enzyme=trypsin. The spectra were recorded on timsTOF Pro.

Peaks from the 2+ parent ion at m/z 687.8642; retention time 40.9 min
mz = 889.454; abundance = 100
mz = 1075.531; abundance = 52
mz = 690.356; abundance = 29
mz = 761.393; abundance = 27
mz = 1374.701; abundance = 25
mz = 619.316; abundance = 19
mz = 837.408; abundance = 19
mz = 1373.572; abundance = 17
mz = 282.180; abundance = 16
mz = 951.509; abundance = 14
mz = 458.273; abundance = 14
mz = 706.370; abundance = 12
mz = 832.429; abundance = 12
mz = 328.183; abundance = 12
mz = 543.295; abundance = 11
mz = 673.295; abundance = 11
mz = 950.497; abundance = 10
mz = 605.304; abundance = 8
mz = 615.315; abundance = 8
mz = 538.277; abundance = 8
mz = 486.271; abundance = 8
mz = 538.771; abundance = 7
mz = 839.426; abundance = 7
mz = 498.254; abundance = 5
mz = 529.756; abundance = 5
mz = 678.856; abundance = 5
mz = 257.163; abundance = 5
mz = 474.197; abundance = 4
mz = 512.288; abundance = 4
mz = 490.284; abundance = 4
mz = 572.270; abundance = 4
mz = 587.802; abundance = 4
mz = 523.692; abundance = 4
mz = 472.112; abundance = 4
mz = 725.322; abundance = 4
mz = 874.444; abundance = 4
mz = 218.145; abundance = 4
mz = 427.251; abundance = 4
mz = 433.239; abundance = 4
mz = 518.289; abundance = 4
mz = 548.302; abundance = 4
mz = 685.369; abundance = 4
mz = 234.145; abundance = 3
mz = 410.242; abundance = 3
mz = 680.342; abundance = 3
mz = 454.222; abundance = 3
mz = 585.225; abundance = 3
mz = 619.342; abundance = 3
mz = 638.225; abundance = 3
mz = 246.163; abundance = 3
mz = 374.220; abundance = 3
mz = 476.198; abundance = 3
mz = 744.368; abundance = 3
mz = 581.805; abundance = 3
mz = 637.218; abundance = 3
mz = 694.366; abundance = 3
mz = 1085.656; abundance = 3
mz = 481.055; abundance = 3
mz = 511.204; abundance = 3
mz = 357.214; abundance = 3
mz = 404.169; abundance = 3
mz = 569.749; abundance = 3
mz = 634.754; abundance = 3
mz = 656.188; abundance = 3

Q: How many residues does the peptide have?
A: Peptide length = 13 residues.

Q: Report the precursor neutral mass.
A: The neutral mass is 1373.714 Da, from (m/z − 1.00728) × 2.

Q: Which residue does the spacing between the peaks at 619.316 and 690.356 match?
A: With a residue mass of 71.037, alanine (A) matches the gap of 71.040.

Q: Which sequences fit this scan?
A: LSVWGAAAWQSAK (99%)

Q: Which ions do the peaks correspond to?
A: 282.180 -> b3-H2O; 433.239 -> y4; 458.273 -> a4; 486.271 -> b4; 529.756 -> y10-NH3²⁺; 538.277 -> y10²⁺; 543.295 -> b5; 587.802 -> y11²⁺; 619.316 -> y5; 678.856 -> p-H2O²⁺; 685.369 -> b7; 690.356 -> y6; 744.368 -> y7-NH3; 761.393 -> y7; 832.429 -> y8; 889.454 -> y9; 1075.531 -> y10

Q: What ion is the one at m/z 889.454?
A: Identity of m/z 889.454: y9 - the last 9 residues (GAAAWQSAK), charge 1+.

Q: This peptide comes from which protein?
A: TonB-dependent receptor (CCNA_01859, A0A0H3C8C8), residues 546 to 558.

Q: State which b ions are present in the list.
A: b4, b5 and b7.